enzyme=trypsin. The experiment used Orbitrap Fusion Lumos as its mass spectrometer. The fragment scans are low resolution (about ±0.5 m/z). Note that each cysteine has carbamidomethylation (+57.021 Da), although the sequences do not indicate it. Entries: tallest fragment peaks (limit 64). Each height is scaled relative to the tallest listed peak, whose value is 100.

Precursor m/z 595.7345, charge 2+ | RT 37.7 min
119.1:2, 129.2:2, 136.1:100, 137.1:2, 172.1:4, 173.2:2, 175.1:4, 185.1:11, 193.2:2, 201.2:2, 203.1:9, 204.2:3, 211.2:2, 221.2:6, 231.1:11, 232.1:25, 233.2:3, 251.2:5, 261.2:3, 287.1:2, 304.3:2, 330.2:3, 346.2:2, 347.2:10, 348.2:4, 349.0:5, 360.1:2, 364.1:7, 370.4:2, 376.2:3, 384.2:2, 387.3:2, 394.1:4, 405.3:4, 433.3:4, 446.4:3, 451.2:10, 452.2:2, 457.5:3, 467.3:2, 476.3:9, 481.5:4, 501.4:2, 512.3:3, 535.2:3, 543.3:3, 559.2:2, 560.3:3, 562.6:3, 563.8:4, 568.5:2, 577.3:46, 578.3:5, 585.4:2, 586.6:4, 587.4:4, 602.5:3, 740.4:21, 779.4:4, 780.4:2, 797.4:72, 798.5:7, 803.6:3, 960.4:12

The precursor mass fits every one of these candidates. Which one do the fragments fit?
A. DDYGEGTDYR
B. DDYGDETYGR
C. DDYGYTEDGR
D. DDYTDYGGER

Answer: C

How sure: 0.99
Fragment ions: 175.1 y1 +R, 232.1 y2 +G, 347.2 y3 +D, 476.3 y4 +E, 577.3 y5 +T, 740.4 y6 +Y, 797.4 y7 +G, 960.4 y8 +Y, 231.1 b2 +DD, 394.1 b3 +Y, 451.2 b4 +G, 330.2 y3-NH3, 559.2 y5-H2O, 560.3 y5-NH3, 779.4 y7-H2O, 376.2 b3-H2O, 203.1 a2, 136.1 immonium Y, 452.2 b4 M+1, 578.3 y5 M+1, 798.5 y7 M+1